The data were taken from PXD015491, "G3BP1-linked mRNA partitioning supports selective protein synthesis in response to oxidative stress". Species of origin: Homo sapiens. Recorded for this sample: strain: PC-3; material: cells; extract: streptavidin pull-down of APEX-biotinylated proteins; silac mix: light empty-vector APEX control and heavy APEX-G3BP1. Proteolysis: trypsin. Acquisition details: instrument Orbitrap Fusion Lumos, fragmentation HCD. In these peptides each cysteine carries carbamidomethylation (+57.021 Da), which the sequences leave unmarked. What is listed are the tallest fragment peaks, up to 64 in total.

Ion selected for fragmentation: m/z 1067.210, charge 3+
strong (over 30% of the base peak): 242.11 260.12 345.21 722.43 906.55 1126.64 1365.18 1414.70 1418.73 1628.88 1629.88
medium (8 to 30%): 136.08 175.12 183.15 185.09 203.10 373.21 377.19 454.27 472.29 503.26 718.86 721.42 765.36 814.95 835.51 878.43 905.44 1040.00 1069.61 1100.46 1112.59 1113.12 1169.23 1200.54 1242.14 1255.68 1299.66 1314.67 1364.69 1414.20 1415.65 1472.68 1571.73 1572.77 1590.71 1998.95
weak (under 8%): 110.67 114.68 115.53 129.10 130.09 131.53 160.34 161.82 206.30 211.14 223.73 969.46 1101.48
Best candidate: TTGIVMDSGDGVTHTVPIYEGYALPH(ox)AILR, 35%; alternatively TTGIVMDSGDGVTHTVPIYEGYALP(ox)HAILR, 5%; alternatively anything else, 60%
Localization is not certain.
Fragment ions (first sequence):
  136.08 imm Y
  175.12 y1+
  183.15 PI-CO internal
  185.09 b2-H2O+
  203.10 b2+
  211.14 PI internal
  242.11 b3-H2O+
  260.12 b3+
  345.21 a4+
  373.21 b4+
  454.27 b5-H2O+
  472.29 b5+
  722.43 y6+
  814.95 y14++
  835.51 y7+
  906.55 y8+
  1069.61 y9+
  1126.64 y10+
  1255.68 y11+
  1364.69 y25++
  1414.20 y26++
  1418.73 y12+
  1472.68 b15+
  1571.73 b16+
  1628.88 y14+
  1629.88 y14+ isotope